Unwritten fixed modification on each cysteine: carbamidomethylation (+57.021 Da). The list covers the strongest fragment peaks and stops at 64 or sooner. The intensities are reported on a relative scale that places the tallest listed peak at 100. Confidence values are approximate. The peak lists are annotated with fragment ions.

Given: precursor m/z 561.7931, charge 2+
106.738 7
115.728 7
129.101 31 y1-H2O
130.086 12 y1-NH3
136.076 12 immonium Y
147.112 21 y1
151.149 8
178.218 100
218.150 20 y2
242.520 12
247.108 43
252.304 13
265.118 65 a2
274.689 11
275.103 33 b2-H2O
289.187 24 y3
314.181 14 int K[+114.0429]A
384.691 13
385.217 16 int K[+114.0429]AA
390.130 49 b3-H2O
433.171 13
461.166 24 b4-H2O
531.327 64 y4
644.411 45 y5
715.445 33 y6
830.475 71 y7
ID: EYDALK[+114.0429]AAK (99%)
Modified residues: a diglycine remnant of ubiquitin on K6 | Formula: C49H79N13O17 | Theoretical neutral mass: 1121.5717 Da | Error: -0.0 ppm | Matched intensity: 70% | Backbone bonds with an ion: 7 of 8 | Protein: Leucine-rich repeat-containing protein 59 (LRRC59, Q96AG4) | Location: 202-210 | Stretches of unproven order: E1-Y2

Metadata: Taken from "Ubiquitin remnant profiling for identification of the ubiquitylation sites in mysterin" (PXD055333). The sample comes from Homo sapiens. Conditions of this sample: strain: HEK293T; material: cells; genotype: mysterin RING finger mutant (H4014N) overexpression; extract: K-ε-GG ubiquitin remnant peptide enrichment. Protein digestion was performed with trypsin. The instrument in this experiment was Orbitrap Fusion Lumos; ions were fragmented by HCD.